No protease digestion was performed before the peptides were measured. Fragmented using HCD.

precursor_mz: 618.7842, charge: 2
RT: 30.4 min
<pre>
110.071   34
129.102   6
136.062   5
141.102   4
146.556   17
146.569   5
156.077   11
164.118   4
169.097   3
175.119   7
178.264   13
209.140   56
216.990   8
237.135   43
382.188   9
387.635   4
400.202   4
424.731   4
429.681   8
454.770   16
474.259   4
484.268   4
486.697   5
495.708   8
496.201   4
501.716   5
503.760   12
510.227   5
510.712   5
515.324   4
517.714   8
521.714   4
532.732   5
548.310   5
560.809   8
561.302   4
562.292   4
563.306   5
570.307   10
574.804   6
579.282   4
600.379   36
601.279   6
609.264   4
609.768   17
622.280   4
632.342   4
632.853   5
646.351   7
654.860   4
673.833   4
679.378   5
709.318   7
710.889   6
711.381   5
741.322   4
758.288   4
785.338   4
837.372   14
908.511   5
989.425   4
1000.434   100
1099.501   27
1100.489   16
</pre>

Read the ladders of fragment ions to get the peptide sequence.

For the precursor at m/z 618.7842 in charge state 2+, the neutral mass is 1235.554 Da.

y ladder, starting at 19.018 for water plus a proton, read from the C-terminus:
y1 175.119: +156.101 = R
y ion 622.280: +447.161 = an unread stretch
y ion 709.318: +87.038 = S
y ion 837.372: +128.054 = Q
y ion 1000.434: +163.062 = Y
y ion 1099.501: +99.067 = V
Step from the final y ion to the whole peptide (MH+): 137.06 = H

b series, N-terminal end first, starting from the mass of a proton (1.007):
b2 237.135: +236.128 = a mass that would fit H + V
b3 400.202: +163.067 = Y

Partial sequence: HVYQS[gap 447.161]R.

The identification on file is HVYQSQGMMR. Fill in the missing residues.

QGMM weighs 447.161, for the gap of 447.161.
Calculated mass 1235.554 Da; observed 1235.554 Da.

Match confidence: confident, 99%
Peak identities: 110.07 immonium H, 175.12 y1, 209.14 a2, 237.14 b2, 382.19 b3-H2O, 400.20 b3, 622.28 y5, 709.32 y6, 837.37 y7, 1000.43 y8, 1099.50 y9